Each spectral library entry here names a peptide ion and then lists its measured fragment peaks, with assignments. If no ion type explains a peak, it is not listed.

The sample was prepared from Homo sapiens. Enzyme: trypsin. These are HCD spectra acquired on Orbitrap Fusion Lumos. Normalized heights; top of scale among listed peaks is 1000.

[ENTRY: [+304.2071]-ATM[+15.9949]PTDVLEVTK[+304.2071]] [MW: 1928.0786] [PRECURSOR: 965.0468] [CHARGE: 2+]
305.215;60 intact tag,
314.135;23 internal PTD,
348.257;33 a1,
376.252;144 b1,
413.203;18 internal PTDV,
449.305;25 a2,
451.321;163 y1,
477.300;127 b2,
534.358;25 y2-H2O,
552.368;206 y2,
560.337;96 b3-CH4SO,
606.325;24 b3-H2O,
624.335;130 b3,
651.437;133 y3,
758.439;20 b5-CH4SO,
780.479;112 y4,
873.464;139 b6-CH4SO,
893.563;110 y5,
933.047;1000 parent-CH4SO^2,
937.462;88 b6,
956.041;39 parent-H2O^2,
972.533;78 b7-CH4SO,
992.632;114 y6,
1036.530;66 b7,
1085.617;63 b8-CH4SO,
1107.657;42 y7,
1149.616;47 b8,
1214.659;118 b9-CH4SO,
1278.657;55 b9,
1305.759;222 y9,
1313.727;94 b10-CH4SO,
1377.724;38 b10,
1388.795;53 y10-CH4SO,
1414.773;38 b11-CH4SO,
1478.778;23 b11,
1489.844;61 y11-CH4SO,
1553.842;22 y11
$$$$
Match confidence: 0.99